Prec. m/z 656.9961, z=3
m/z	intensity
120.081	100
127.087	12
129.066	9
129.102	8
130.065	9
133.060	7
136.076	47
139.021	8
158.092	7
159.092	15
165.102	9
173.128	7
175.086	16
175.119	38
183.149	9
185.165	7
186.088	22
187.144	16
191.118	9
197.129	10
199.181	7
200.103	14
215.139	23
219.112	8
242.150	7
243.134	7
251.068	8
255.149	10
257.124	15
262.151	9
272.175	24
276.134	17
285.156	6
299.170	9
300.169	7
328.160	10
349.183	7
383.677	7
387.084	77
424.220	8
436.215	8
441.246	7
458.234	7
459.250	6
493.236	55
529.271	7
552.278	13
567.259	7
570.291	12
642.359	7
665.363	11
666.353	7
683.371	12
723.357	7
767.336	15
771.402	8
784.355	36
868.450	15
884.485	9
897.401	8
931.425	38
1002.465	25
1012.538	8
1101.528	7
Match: ELAQQIGQVAFQYGSSSR
Confidence in the match: very strong, 99%
Modified residues: none
Elemental formula: C85H133N25O29
Calculated monoisotopic mass: 1967.9701 Da
Error: -1.8 ppm
Backbone bonds with an ion: 12 of 17
Source protein: RNA helicase (PTSG_11191, F2USP3)
Location: 214-231
Taxon: Salpingoeca rosetta
Precursor neutral mass: 1967.966 Da
Order not shown by the fragments: E1-L2, A3-Q5, G7-Q8, Q12-Y13
Marked peaks:
| m/z | ion |
|---|---|
| 120.08 | Imm-F |
| 493.24 | y5 |
| 136.08 | Imm-Y |
| 931.43 | y8 |
| 175.12 | y1 |
| 784.36 | y7 |
| 1002.47 | y9 |
| 215.14 | a2 |
| 186.09 | int(GQ) |
| 276.13 | int(FQ) |
| 868.45 | b8 |
| 767.34 | y7-NH3 |
| 257.12 | int(QQ) |
| 200.10 | int(AQ) |
| 552.28 | b5-H2O |
| 570.29 | b5 |
| 683.37 | b6 |
| 665.36 | b6-H2O |
| 328.16 | int(AQQ) |
| 299.17 | int(QIG) |
| 262.15 | y2 |
| 191.12 | int(AF-CO) |
| 424.22 | b4-H2O |
| 219.11 | int(AF) |
| 436.22 | y4 |
| 349.18 | y3 |
| 242.15 | int(QI) |
| 383.68 | y7-H2O²⁺ |
| 441.25 | int(LAQQ) |
| 158.09 | y1-NH3 |
| 243.13 | b2 |
| 1101.53 | y10 |
| 285.16 | int(GQV) |

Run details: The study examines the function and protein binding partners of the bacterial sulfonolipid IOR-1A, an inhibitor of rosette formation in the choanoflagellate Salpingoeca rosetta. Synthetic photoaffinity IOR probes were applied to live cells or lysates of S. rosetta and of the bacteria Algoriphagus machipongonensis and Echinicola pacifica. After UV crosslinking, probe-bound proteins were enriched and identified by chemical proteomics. enzyme=trypsin.